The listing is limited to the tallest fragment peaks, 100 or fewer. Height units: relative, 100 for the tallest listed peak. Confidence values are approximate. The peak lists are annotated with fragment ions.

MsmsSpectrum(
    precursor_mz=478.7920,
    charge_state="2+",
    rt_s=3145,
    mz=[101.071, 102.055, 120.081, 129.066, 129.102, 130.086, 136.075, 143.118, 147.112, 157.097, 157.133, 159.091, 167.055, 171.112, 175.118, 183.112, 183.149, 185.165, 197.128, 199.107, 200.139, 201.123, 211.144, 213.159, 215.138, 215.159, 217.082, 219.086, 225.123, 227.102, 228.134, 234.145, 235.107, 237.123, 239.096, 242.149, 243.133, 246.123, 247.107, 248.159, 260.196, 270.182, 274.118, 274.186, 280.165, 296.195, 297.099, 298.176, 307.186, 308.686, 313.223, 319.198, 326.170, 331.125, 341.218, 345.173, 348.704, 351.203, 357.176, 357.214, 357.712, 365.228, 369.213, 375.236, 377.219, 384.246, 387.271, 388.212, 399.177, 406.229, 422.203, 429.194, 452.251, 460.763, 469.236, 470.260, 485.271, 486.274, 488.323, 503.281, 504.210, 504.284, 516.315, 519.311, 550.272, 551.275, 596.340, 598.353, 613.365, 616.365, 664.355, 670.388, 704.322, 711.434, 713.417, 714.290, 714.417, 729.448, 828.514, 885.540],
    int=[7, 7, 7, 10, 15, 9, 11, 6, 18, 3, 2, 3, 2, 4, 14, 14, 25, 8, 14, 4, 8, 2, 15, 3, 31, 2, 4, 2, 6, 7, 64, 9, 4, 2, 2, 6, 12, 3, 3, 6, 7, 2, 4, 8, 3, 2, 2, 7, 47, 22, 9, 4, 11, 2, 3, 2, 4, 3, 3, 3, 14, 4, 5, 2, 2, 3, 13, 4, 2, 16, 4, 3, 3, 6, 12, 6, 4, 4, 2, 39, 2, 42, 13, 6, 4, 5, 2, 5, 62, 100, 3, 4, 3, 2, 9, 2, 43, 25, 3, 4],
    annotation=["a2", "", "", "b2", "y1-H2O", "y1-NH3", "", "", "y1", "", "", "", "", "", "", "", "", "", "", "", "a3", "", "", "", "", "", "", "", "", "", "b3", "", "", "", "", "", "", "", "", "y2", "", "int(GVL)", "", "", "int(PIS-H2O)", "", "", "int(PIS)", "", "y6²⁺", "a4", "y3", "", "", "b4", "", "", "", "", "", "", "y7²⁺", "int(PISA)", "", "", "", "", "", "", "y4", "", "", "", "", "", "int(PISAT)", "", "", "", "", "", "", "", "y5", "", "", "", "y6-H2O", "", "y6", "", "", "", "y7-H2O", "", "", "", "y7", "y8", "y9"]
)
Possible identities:
1. AGVLPISATK | 0.99
Modified residues: none
Elemental formula: C43H77N11O13
Theoretical neutral mass: 955.5702 Da
Matched intensity: 36%
Bond coverage: 9 of 9

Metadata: Sample from Marchantia polymorpha. Sample details: run type: fraction series; material: thallus with rhizoids; pooled conditions: Tak-1, Tak-2, Mpfer-1, Mpmri-1; extract: strong cation exchange fractionation; fraction: SCX fraction 5. Cleaved with trypsin. Setup: Q Exactive Plus, HCD.